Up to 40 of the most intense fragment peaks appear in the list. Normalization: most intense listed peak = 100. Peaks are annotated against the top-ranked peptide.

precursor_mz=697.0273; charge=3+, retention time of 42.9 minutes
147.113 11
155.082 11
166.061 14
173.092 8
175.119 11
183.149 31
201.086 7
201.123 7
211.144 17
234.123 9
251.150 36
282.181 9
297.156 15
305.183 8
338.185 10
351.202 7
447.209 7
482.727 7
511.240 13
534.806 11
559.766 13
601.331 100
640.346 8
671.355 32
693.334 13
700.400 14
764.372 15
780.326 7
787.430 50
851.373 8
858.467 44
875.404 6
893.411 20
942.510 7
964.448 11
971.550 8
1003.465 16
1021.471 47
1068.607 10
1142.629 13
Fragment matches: 147.113 -> y1, 305.183 -> y3, 601.331 -> y6, 700.400 -> y7, 787.430 -> y8, 858.467 -> y9, 971.550 -> y10, 1068.607 -> y11, 534.806 -> y11 2+, 693.334 -> b8, 764.372 -> b9, 893.411 -> b10, 447.209 -> b10 2+, 964.448 -> b11, 482.727 -> b11 2+, 1021.471 -> b12, 511.240 -> b12 2+, 559.766 -> b13 2+, 201.123 -> y2-NH3, 875.404 -> b10-H2O, 1003.465 -> b12-H2O, 155.082 -> int GP, 173.092 -> int AE-CO, 183.149 -> int PL-CO, 201.086 -> int AE, 211.144 -> int PL, 282.181 -> int PLA, 297.156 -> int PAQ
Top candidate: Q(+0.98)GVHAAGAAEAGPLASVPAQSAK
How sure: probable
Runners-up: nothing close
Mods: deamidation on Q1; Theoretical neutral mass: 2088.0600 Da; Precursor mass error: +0.0 ppm; Bonds covered: 12 of 22; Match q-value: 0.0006; Taxon: Homo sapiens; Observed mass: 2088.060 Da; Stretches of unproven order: Q1-A8, P18-Q20, S21-A22

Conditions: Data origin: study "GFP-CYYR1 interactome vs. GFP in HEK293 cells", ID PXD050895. Taxon: Homo sapiens. The sample: strain: HEK293; material: cell lysate; extract: GFP-Trap affinity pull-down. Proteolysis: trypsin. How were the spectra acquired? On Q Exactive HF-X, using HCD.